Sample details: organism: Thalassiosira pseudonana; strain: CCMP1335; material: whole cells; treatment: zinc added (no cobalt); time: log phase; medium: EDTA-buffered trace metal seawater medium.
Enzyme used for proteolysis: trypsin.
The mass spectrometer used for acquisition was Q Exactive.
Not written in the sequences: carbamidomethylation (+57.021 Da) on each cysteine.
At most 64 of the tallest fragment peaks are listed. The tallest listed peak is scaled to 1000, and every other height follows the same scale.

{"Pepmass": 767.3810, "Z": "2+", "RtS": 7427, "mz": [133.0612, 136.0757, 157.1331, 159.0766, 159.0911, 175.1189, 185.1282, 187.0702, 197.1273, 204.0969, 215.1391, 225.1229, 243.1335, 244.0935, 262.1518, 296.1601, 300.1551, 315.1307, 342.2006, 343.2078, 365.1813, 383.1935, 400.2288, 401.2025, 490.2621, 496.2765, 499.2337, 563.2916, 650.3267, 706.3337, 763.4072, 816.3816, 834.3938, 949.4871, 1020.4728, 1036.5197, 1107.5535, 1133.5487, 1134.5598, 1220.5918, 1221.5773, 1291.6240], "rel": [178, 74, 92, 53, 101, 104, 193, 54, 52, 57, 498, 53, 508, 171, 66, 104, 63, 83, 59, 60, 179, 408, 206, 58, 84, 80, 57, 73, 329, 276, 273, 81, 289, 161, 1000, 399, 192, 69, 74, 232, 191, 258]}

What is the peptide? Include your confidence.
EIASIWQTDEVSR 99%

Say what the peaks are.
y8 1020.4728; b2 243.1335; a2 215.1391; b4-H2O 383.1935; y7 834.3938; y6 706.3337; y11 1291.6240; y10 1220.5918; internal IA 185.1282; b3-H2O 296.1601; y1 175.1189; Imm-W 159.0911; internal IA-CO 157.1331; y4 490.2621; y7-H2O 816.3816; b5-H2O 496.2765; y9 M+1 1134.5598; y9 1133.5487; y2 262.1518; y3-H2O 343.2078; b4 401.2025; internal AS 159.0766; b2-H2O 225.1229

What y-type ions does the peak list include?
y1, y2, y4, y6, y7, y8, y9, y10 and y11.

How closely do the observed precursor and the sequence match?
Calc. m/z 767.3808, error +0.2 ppm.